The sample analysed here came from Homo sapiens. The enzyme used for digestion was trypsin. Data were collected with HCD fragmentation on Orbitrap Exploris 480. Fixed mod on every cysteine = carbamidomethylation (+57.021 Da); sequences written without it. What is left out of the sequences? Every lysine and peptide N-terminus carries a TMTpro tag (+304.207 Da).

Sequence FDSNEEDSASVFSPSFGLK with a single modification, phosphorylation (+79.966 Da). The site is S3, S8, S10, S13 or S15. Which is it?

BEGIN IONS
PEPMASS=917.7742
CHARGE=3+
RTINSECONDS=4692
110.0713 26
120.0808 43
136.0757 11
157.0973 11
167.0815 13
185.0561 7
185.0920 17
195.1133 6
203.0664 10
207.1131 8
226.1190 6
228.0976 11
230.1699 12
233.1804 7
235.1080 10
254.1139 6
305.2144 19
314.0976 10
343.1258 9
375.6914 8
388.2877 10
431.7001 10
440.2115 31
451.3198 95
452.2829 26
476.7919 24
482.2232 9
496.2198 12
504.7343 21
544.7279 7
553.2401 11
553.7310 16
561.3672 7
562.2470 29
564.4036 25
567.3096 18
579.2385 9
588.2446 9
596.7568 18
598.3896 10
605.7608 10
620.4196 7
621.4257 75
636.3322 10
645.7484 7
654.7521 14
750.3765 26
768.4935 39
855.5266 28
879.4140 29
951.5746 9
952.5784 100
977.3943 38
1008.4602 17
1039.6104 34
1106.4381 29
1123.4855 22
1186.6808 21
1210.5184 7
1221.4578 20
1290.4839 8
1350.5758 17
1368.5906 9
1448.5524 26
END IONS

Fits S3, not S8: b5 at 977.3943, b6 at 1106.4381 and b7 at 1221.4578. What is seen for b5 at 977.3943, b6 at 1106.4381 and b7 at 1221.4578 fits S3 and does not fit S10. Ion(s) b5 at 977.3943, y7 at 1039.6104 and b6 at 1106.4381: match for S3, no match for S13. The peptide is FDS(+79.97)NEEDSASVFSPSFGLK, with the modification on S3.

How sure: 99%
Assigned peaks:
120.0808  immonium F
157.0973  internal SP-CO
167.0815  internal SP-H2O
185.0561  internal DS-H2O
185.0920  internal SP
203.0664  internal DS
207.1131  internal FS-CO
235.1080  internal FS
305.2144  cleaved tag
451.3198  y1
452.2829  b1
476.7919  y6^2
564.4036  y2
567.3096  b2
621.4257  y3
636.3322  b3-H3PO4
750.3765  b4-H3PO4
768.4935  y4
855.5266  y5
879.4140  b5-H3PO4
952.5784  y6
977.3943  b5
1008.4602  b6-H3PO4
1039.6104  y7
1106.4381  b6
1123.4855  b7-H3PO4
1186.6808  y8
1210.5184  b8-H3PO4
1221.4578  b7
1290.4839  b8-H2O
1368.5906  b10-H3PO4
1448.5524  b10-H2O